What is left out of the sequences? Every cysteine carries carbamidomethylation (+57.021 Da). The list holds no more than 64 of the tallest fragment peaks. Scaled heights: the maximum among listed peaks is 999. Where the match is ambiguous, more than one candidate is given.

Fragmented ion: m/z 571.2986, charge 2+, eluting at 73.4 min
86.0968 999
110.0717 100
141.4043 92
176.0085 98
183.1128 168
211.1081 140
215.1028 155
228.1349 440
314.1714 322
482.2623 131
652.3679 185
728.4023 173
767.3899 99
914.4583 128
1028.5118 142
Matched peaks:
482.2623	y4
652.3679	y6 +GI
767.3899	y7 +D
914.4583	y8 +F
1028.5118	y9 +N
228.1349	b2 +LN
211.1081	b2-NH3
86.0968	imm(L/I)
Possible sequences:
#1 LNFDGITYAK 99%
Precursor mass error: +1.0 ppm
Share of listed intensity explained: 67%
Precursor neutral mass: 1140.583 Da

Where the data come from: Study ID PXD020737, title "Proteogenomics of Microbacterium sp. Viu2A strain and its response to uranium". The biological source of the sample is Microbacterium sp. Experimental condition: strain: Viu2A. Protein cleavage by trypsin. The mass spectrometer used for acquisition was Q Exactive HF.